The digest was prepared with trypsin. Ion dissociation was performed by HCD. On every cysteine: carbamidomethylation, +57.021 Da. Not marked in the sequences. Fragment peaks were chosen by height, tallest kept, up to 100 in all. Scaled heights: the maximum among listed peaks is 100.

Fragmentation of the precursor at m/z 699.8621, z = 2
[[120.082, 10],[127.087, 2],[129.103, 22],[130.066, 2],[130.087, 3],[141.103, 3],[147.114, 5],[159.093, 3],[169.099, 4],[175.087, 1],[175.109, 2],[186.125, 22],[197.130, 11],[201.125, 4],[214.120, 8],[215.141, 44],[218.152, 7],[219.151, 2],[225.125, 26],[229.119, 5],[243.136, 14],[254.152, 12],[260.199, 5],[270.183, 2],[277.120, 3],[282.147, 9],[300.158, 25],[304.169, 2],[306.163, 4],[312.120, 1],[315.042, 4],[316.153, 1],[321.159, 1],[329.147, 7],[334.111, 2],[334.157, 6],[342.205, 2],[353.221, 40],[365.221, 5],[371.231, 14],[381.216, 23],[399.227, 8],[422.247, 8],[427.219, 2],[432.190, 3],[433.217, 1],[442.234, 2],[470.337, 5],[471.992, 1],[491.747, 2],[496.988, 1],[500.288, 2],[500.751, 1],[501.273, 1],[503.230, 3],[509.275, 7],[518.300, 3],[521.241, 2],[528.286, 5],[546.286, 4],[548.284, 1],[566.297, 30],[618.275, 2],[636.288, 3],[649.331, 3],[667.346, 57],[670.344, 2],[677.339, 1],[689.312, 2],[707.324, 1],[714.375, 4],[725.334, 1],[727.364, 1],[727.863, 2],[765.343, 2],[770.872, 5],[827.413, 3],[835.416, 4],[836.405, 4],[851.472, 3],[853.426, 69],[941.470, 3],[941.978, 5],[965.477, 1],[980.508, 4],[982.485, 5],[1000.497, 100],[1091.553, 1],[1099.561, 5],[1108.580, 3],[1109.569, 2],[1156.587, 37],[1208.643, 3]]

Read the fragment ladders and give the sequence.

Charge 2+ and m/z 699.8621 put the neutral mass of the precursor at 1397.710 Da.

The y series goes from the C-terminus, and its starting value is water plus a proton (19.018):
y1 147.114: +128.096 = K
y2 218.152: +71.038 = A
y3 365.221: +147.069 = F
y4 422.247: +57.026 = G
y5 509.275: +87.028 = S
y6 566.297: +57.022 = G
y7 667.346: +101.049 = T
y8 853.426: +186.080 = W
y9 1000.497: +147.071 = F
y10 1099.561: +99.064 = V
y11 1156.587: +57.026 = G
Mass difference, last y ion to MH+: 242.13 = a gap that may be E + L/I, or K + N (this step gives no order)

Starting from a proton (1.007), the b series reads from the N-terminus:
b2 243.136: +242.129 = a gap that may be E + L/I, or K + N (this step gives no order)
b3 300.158: +57.022 = G
b4 399.227: +99.069 = V

From these steps alone: [242.129 Da]GVFWTGSGFAK.

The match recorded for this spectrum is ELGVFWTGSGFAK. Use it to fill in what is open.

242.129: EL, 242.127 by calculation
Total: 1397.698 Da calculated, 1397.710 Da from the precursor.

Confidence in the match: 99%
Explained peaks: 1000.497 is y9, 853.426 is y8, 667.346 is y7, 215.141 is a2, 1156.587 is y11, 566.297 is y6, 225.125 is b2-H2O, 300.158 is b3, 381.216 is b4-H2O, 129.103 is y1-H2O, 243.136 is b2, 371.231 is a4, 120.082 is imm(F), 282.147 is b3-H2O, 399.227 is b4, 422.247 is y4, 509.275 is y5, 218.152 is y2, 334.157 is FW internal, 528.286 is b5-H2O, 1099.561 is y10, 147.114 is y1, 982.485 is y9-H2O, 365.221 is y3, 306.163 is FW-CO internal, 835.416 is y8-H2O, 201.125 is y2-NH3, 836.405 is y8-NH3, 159.093 is imm(W), 649.331 is y7-H2O, 130.087 is y1-NH3, 432.190 is WTGS internal, 491.747 is y9-H2O++, 270.183 is LGV internal, 427.219 is y8++, 304.169 is GVF internal, 500.751 is y9++, 548.284 is y6-H2O